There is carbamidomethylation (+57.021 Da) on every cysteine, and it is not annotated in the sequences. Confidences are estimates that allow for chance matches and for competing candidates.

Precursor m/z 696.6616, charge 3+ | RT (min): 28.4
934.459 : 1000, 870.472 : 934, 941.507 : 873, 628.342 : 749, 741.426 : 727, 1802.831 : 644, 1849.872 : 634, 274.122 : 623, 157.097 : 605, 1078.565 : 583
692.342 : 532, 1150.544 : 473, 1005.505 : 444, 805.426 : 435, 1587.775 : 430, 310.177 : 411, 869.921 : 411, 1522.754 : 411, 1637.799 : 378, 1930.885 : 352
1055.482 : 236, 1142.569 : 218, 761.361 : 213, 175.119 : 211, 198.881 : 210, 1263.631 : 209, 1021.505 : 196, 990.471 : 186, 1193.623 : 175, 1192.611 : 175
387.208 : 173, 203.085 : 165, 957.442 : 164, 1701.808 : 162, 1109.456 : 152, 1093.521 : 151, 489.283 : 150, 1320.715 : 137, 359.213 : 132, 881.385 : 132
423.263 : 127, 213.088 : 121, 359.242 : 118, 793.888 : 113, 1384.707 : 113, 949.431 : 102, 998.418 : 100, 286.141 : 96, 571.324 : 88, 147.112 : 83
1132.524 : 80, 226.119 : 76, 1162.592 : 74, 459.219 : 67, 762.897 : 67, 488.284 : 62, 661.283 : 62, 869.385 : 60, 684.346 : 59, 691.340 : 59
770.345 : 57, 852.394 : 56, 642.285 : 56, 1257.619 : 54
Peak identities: 157.097 b2; 175.119 y1; 286.141 b3; 359.242 y3; 459.219 y8-NH3++; 488.284 y4; 571.324 y5-CH4SO; 628.342 y6-CH4SO; 642.285 b12++; 684.346 y12-NH3++; 692.342 y6; 741.426 y7-CH4SO; 793.888 y14++; 805.426 y7; 870.472 y8-CH4SO; 934.459 y8; 941.507 y9-CH4SO; 957.442 b18++; 1005.505 y9; 1078.565 y10-CH4SO; 1142.569 y10; 1192.611 y11-CH4SO; 1193.623 y11-CH4SO isotope; 1320.715 y12-CH4SO; 1384.707 y12; 1637.799 y15-CH4SO; 1701.808 y15; 1802.831 y16; 1849.872 b18-CH4SO
Interpretation: GVETDSDKNHAEIGM(+15.99)EIAR (very high)
Chemical formula: C84H138N26O34S; Theoretical neutral mass: 2086.9589 Da; Matched intensity: 62%; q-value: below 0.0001; From protein: Ribonuclease Y (rny, A0A0B7GVG2); Order not shown by the fragments: G1-V2, S6-D7, K8-N9, G14-M15, I17-A18

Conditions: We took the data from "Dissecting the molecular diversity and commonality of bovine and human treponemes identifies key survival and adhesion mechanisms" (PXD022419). The sample: organism: Treponema phagedenis; material: cell pellet. Digest: trypsin. Acquired on Q Exactive.